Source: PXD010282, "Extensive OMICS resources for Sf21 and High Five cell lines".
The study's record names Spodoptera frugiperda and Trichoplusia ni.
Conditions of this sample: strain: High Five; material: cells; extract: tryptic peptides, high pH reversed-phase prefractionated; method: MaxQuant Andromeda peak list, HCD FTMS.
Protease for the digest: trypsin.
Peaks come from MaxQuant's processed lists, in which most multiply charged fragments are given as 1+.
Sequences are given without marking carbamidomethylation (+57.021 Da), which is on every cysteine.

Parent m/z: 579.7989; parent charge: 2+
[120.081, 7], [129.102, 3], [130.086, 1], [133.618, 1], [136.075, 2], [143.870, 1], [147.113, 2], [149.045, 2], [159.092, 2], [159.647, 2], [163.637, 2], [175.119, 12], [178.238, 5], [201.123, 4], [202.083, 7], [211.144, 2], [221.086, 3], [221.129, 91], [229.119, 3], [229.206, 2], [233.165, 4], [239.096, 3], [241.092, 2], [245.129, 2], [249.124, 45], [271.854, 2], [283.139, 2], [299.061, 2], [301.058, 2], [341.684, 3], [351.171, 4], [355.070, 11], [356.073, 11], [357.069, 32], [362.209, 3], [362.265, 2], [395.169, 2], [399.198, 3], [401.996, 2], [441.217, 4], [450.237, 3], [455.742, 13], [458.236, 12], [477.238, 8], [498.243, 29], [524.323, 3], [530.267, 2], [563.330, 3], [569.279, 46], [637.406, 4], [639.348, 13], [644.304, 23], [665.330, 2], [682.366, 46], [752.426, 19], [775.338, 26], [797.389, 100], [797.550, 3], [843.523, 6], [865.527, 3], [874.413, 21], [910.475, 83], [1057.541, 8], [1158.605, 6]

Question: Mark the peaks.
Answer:
mz,ion
175.119,y1
441.217,y3
498.243,y4
569.279,y5
682.366,y6
341.684,y6^2
797.389,y7
399.198,y7^2
910.475,y8
455.742,y8^2
1057.541,y9
249.124,b2
362.209,b3
477.238,b4
665.330,y6-NH3
221.129,a2
201.123,internal ID-CO
229.119,internal ID
395.169,internal AGHE
120.081,Imm-F

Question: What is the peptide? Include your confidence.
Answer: TFIDLAGHER
Estimated confidence: firm

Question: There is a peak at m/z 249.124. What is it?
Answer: m/z 249.124 corresponds to b2, i.e. the first 2 residues (TF), charge 1+.

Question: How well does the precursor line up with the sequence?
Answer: From the calculated m/z, 579.7987, an error of +0.3 ppm follows.

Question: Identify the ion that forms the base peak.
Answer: The ion y7 accounts for m/z 797.389: the last 7 residues (DLAGHER), charge 1+.